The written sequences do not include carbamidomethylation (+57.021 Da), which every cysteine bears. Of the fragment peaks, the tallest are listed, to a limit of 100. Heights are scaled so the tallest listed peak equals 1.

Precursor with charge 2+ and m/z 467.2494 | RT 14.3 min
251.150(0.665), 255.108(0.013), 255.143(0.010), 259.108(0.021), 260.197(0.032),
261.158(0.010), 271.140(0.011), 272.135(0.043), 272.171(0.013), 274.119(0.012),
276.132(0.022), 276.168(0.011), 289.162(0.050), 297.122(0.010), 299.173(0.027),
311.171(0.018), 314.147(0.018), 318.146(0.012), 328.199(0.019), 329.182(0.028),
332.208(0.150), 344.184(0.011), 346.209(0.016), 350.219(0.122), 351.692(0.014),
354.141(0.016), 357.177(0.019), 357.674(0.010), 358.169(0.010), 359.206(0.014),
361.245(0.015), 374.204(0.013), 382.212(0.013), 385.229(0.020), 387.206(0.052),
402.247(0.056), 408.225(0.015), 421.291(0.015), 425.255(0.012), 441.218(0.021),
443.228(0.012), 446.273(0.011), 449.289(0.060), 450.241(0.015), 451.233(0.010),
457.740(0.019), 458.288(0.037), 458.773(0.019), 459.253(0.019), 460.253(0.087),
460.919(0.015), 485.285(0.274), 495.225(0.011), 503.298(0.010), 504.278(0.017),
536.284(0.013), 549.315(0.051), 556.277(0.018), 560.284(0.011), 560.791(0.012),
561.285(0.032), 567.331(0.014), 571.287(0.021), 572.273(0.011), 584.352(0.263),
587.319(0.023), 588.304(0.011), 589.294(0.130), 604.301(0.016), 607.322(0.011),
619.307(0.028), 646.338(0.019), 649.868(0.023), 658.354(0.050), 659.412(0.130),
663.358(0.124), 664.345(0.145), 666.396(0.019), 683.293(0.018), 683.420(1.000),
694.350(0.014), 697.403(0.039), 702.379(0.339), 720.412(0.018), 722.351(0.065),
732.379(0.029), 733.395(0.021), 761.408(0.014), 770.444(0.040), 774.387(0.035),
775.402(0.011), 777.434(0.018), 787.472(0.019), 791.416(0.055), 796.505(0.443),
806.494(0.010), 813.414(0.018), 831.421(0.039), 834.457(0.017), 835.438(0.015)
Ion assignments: y2 +NR (289.16); y3 +L (402.25); y4 +F (549.32); y5 +N (663.36); y6 +Q (791.42); b3 +AAQ (271.14); y2-NH3 (272.14); y5-NH3 (646.34); y6-NH3 (774.39)
Proposed sequence: AAQNFLNR [90%]
Modified residues: none | Molecular formula: C40H64N14O12 | Calculated monoisotopic mass: 932.4828 Da | Share of listed intensity explained: 8% | Bond coverage: 5 of 7 | Residues the ladder does not order: N7-R8
Another precursor seems to contribute: HLVVPVNR/2 at m/z 467.29, with b2 (251.15); b3 (350.22); b4 (449.29); y4 (485.29); y5 (584.35); y6 (683.42); y7 (796.51)

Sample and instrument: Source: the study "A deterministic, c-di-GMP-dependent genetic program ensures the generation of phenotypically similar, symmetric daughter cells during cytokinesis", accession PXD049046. Source organism: Myxococcus xanthus. Sample details: material: cells; treatment: biotin 100 µM and cephalexin 35 µg/ml; time: 4 h; medium: 1% CTT liquid medium; extract: streptavidin enrichment of biotinylated proteins, on-bead tryptic digest. Proteolysis: trypsin. Instrument: Orbitrap Exploris 480 (fragmentation by HCD).